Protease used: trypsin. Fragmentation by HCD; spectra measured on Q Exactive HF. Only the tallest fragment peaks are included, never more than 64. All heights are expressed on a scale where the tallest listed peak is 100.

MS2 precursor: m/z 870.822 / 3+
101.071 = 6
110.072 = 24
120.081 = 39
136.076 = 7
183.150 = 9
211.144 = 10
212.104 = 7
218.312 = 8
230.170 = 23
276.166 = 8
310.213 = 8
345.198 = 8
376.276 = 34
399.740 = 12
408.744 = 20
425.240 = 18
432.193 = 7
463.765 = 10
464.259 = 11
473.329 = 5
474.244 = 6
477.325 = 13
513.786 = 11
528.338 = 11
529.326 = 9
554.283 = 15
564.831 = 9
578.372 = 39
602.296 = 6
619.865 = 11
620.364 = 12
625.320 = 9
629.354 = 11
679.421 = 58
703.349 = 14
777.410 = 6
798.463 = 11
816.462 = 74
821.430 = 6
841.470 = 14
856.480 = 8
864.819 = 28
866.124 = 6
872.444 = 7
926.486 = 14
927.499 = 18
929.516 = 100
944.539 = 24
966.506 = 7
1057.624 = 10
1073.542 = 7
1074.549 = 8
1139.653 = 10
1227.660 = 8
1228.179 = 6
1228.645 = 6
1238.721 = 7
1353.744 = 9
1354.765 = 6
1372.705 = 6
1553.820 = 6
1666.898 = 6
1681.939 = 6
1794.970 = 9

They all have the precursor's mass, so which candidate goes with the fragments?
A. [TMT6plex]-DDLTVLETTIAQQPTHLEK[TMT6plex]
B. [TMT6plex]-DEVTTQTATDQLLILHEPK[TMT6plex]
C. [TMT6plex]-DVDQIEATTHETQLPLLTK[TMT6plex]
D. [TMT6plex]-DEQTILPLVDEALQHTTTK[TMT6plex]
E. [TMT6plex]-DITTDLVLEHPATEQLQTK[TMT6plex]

Option D. Looking at matched b and y ions, we get 3 for A, 4 for B, 4 for C, 23 for D and 3 for E.

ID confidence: 0.99
What each peak is:
101.071 → imm(Q)
110.072 → imm(H)
183.150 → int LP-CO
211.144 → int LP
230.170 → cleaved tag
310.213 → int PLV
345.198 → b1
376.276 → y1
399.740 → y5-H2O 2+
408.744 → y5 2+
425.240 → int PLVD
463.765 → y6-H2O 2+
464.259 → y6-NH3 2+
474.244 → b2
477.325 → y2
554.283 → int PLVDE
564.831 → y8 2+
578.372 → y3
602.296 → b3
625.320 → int PLVDEA
629.354 → y9 2+
679.421 → y4
703.349 → b4
798.463 → y5-H2O
841.470 → y13 2+
864.819 → parent-H2O 3+
927.499 → y6-NH3
929.516 → b6
944.539 → y6
966.506 → b15 2+
1057.624 → y7
1139.653 → b8
1238.721 → b9
1353.744 → b10
1553.820 → b12
1666.898 → b13
1681.939 → y13
1794.970 → b14